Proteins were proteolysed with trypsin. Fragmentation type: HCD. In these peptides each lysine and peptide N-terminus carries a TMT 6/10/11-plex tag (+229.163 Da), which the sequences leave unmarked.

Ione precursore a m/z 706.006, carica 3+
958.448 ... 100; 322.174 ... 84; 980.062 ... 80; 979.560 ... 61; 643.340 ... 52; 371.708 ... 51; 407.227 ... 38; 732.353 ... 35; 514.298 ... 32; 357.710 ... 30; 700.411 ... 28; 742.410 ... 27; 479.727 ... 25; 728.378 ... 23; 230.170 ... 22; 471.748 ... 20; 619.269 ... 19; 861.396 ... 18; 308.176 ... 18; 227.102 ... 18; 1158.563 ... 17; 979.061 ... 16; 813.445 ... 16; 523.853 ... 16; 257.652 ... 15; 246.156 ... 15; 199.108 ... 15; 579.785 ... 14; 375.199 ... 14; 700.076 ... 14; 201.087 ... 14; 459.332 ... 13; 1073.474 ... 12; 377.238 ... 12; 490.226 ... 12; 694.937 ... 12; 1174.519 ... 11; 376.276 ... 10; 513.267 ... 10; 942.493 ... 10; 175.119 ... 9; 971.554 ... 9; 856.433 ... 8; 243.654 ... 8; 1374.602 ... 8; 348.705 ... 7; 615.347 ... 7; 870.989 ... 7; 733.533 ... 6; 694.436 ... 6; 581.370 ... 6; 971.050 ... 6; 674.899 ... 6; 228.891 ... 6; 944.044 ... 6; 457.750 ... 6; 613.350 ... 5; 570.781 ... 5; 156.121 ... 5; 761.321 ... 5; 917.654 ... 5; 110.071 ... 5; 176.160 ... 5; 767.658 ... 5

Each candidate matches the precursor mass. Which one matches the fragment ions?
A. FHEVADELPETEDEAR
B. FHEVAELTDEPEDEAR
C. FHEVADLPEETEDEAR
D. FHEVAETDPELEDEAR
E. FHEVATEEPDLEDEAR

It is D, FHEVAETDPELEDEAR.

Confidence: 99%
Identified fragments: y(1) 175.119 | y(2) 246.156 | y(3) 375.199 | y(4) 490.226 | y(5) 619.269 | y(6) 732.353 | y(7) 861.396 | y(8) 958.448 | y(8)^2+ 479.727 | y(9) 1073.474 | y(10) 1174.519 | y(12) 1374.602 | b(1) 377.238 | b(2) 514.298 | b(2)^2+ 257.652 | b(3) 643.340 | b(3)^2+ 322.174 | b(4) 742.410 | b(4)^2+ 371.708 | b(5) 813.445 | b(5)^2+ 407.227 | b(6) 942.493 | b(6)^2+ 471.748 | b(8) 1158.563 | b(8)^2+ 579.785 | b(7)-18^2+ 513.267 | b(8)-18^2+ 570.781 | a(3) 615.347 | int(PE-28) 199.108 | int(AE) 201.087 | int(PE) 227.102 | immonium H 110.071 | whole tag 230.170